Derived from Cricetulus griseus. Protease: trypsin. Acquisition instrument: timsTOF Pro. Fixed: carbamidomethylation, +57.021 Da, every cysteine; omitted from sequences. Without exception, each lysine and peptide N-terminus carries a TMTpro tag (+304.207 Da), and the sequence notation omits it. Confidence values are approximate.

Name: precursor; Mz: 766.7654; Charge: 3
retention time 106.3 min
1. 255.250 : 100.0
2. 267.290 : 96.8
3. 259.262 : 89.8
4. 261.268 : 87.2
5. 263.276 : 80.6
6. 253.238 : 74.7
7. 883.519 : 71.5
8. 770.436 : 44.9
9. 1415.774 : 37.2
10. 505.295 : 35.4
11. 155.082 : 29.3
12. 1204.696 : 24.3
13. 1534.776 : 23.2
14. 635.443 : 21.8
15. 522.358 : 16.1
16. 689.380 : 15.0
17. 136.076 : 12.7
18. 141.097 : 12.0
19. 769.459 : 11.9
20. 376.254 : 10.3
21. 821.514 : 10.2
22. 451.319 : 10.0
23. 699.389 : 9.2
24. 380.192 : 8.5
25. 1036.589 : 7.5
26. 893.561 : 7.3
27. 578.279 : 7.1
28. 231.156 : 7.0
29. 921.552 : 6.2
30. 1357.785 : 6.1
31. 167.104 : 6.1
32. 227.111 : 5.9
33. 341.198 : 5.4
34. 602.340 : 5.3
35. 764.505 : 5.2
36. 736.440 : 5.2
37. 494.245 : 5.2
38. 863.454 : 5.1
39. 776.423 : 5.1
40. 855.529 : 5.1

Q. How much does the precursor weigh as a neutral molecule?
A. 2297.274 Da, obtained as 3 × (m/z − 1.00728).

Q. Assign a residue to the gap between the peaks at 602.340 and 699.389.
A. The gap amounts to 97.049; the matching residue is proline (P) at residue mass 97.053.

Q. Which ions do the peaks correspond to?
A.
ion	m/z
y1 +K	451.32
y2 +A	522.36
y3 +L	635.44
y5 +GE	821.51
y8 +GGT	1036.59
y10 +PA	1204.70
y13 +PGG	1415.77
b1 +A	376.25
b2 +E	505.30
b3 +P	602.34
b4 +P	699.39
b5 +A	770.44
b6 +L	883.52
a6	855.53
PGGPA internal	380.19

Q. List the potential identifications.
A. AEPPALPGGPAGGTGELAK
Estimated confidence: 99%
Other candidates: none found

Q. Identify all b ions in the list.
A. b1, b2, b3, b4, b5 and b6.

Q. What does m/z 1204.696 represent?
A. The annotation at m/z 1204.696 is y10, which stands for the last 10 residues (PAGGTGELAK), charge 1+.

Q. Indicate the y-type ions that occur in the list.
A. y1, y2, y3, y5, y8, y10 and y13.

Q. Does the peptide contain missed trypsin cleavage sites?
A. No missed cleavages.